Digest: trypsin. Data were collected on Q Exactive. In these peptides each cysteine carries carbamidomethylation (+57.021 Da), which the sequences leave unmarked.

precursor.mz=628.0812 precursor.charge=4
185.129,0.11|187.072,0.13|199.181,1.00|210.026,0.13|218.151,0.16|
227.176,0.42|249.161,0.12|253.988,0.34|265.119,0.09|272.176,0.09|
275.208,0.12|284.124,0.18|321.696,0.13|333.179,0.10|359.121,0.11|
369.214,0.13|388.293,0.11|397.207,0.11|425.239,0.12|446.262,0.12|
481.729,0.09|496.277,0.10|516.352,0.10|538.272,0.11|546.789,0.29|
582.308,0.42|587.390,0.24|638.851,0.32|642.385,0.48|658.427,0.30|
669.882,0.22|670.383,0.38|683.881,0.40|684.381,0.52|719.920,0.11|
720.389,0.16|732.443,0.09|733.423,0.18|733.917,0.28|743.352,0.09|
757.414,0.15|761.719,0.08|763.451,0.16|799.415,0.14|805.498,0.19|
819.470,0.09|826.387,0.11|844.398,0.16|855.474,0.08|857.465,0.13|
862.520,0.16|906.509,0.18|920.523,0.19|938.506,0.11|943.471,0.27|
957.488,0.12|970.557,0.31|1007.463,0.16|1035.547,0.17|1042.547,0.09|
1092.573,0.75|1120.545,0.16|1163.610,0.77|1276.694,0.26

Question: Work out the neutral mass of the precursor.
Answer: With 1.00728 as the proton mass, (m/z − 1.00728) × 4 = 2508.296 Da.

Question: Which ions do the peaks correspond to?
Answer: 275.21 (y2 +KK), 388.29 (y3 +L), 516.35 (y4 +Q), 587.39 (y5 +A), 658.43 (y6 +A), 805.50 (y7 +F), 920.52 (y8 +D), 1035.55 (y9 +D), 1092.57 (y10 +G), 546.79 (y10²⁺), 1163.61 (y11 +A), 582.31 (y11²⁺), 1276.69 (y12 +L), 638.85 (y12²⁺), 720.39 (y13²⁺ +Y), 761.72 (y21³⁺), 799.42 (y22³⁺ +L), 227.18 (b2 +IL), 855.47 (b8), 538.27 (y10-NH3²⁺), 844.40 (b16-NH3²⁺), 199.18 (a2), 185.13 (int. LA), 187.07 (int. AD), 265.12 (int. TY), 359.12 (int. AGDD)

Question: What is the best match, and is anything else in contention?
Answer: ILADKGWANTYLAGDDFAAQLKK
P(correct): 0.99